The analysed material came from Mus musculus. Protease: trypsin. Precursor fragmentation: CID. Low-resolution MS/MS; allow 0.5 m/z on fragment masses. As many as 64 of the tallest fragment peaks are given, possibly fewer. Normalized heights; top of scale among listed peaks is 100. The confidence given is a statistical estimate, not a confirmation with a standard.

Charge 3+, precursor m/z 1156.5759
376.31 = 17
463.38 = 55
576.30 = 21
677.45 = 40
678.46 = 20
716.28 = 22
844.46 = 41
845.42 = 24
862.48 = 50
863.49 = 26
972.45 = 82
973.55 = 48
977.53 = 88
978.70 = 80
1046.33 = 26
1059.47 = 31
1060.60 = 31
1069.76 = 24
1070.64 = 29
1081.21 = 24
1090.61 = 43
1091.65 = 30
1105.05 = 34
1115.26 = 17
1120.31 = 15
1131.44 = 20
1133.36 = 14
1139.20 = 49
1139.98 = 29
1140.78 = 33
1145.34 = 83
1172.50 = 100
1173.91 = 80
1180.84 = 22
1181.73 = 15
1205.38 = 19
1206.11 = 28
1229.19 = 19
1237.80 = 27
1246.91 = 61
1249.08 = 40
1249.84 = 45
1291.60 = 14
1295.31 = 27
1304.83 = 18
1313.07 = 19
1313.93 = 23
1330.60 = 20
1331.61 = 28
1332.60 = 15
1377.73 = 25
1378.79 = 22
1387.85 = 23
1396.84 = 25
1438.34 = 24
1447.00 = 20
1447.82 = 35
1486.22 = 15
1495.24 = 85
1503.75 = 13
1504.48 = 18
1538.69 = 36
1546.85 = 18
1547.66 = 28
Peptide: [TMT6plex]-DDQQQGASLGTSQDNSQTSSLIDGQTLSK[TMT6plex] 99%
Mods: a TMT 6/10/11-plex tag on the N-terminus and a TMT 6/10/11-plex tag on K29 | Elemental formula: C135[13C]8H237N39[15N]2O58 | Mass error: -0.2 ppm | Intensity explained: 46% | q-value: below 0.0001 | Source protein: Long-chain-fatty-acid--CoA ligase ACSBG1 (Acsbg1, Q99PU5) | Protein positions: 23-51 | Neutral mass: 3466.706 Da | Residues the ladder does not order: D1-Q4, G6-A7, S12-T18, G24-Q25
Marked peaks:
ion	m/z
y1	376.31
y2	463.38
y3	576.30
y4	677.45
y4 isotope	678.46
b4	716.28
b5	844.46
b5 isotope	845.42
y6	862.48
y6 isotope	863.49
b7	972.45
b7 isotope	973.55
y7	977.53
b18++	1046.33
b8	1059.47
y18++	1069.76
y8	1090.61
y8 isotope	1091.65
y19++	1120.31
b20++	1133.36
b9	1172.50
y21++	1205.38
y22++	1249.08
y24++	1313.07
b11	1330.60
y11	1377.73
y11 isotope	1378.79
b26++	1447.00
b28++	1546.85